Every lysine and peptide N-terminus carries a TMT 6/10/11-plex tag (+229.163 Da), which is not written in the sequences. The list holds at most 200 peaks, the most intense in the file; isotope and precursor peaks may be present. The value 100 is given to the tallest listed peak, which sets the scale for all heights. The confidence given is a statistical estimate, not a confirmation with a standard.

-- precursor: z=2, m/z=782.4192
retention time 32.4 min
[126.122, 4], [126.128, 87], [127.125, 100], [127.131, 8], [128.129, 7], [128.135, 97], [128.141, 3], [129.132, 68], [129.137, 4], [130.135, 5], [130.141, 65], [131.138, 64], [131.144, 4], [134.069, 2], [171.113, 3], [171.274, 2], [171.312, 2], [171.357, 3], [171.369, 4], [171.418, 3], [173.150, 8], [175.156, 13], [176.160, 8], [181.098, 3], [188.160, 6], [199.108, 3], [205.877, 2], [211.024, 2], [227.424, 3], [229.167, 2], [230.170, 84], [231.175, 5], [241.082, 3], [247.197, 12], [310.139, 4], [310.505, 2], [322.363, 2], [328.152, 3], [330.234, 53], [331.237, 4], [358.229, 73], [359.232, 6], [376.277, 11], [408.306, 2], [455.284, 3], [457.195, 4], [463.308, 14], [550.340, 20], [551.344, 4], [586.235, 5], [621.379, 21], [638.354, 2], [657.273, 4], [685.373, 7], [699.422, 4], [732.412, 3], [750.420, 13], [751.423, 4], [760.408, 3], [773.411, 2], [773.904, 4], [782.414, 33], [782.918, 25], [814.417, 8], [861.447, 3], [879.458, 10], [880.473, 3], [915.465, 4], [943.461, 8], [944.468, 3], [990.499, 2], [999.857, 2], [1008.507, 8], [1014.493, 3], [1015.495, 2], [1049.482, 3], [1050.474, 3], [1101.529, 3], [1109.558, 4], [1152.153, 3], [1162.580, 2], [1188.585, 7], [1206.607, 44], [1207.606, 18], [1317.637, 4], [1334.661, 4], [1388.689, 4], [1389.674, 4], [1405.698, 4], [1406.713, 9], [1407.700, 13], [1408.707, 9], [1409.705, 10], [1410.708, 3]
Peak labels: y1 = 376.277 | y2 = 463.308 | y3 = 550.340 | y4 = 621.379 | y5 = 750.420 | y6 = 879.458 | y7 = 1008.507 | y8 = 1109.558 | y9 = 1206.607 | b1 = 358.229 | b2 = 455.284 | b4 = 685.373 | b5 = 814.417 | b6 = 943.461 | b7 = 1014.493 | b8 = 1101.529 | y5-H2O = 732.412 | y6-H2O = 861.447 | y7-H2O = 990.499 | a1 = 330.234 | a6 = 915.465 | prec-H2O++ = 773.411 | prec-NH3++ = 773.904 | prec++ = 782.414 | PT-CO internal = 171.113 | PT-H2O internal = 181.098 | PT internal = 199.108 | PTE-H2O internal = 310.139 | PTE internal = 328.152 | PTEE internal = 457.195 | PTEEE internal = 586.235 | PTEEEA internal = 657.273 | whole tag = 230.170 | tag reporter = 126.122 | tag reporter = 126.128 | tag reporter = 127.125 | tag reporter = 127.131 | tag reporter = 128.129 | tag reporter = 128.135 | tag reporter = 128.141 | tag reporter = 129.132 | tag reporter = 129.137 | tag reporter = 130.135 | tag reporter = 130.141 | tag reporter = 131.138 | tag reporter = 131.144 | whole tag iso1 = 231.175 | a1 iso1 = 331.237 | b1 iso1 = 359.232 | y3 iso1 = 551.344 | y5 iso1 = 751.423 | prec++ iso1 = 782.918 | b6 iso1 = 944.468 | b7 iso1 = 1015.495 | y9 iso1 = 1207.606
Assignment: QPTEEEASSK
Chance of being right: 99%
Alternative assignments: n/a
Mods: only the fixed ones | Monoisotopic mass: 1562.8194 Da | Intensity explained: 86% | Bonds covered: 9 of 9 | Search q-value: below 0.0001 | Neutral mass: 1562.824 Da | Stretches of unproven order: none

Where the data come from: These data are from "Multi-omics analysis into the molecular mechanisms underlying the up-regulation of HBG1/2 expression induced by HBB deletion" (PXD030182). The sample was sourced from Homo sapiens. Recorded for this sample: strain: HUDEP2; material: cells; mixed conditions: wild type and HBB knockout. Proteolysis: trypsin. The fragmentation method was HCD, and the measurements were made on LTQ Orbitrap.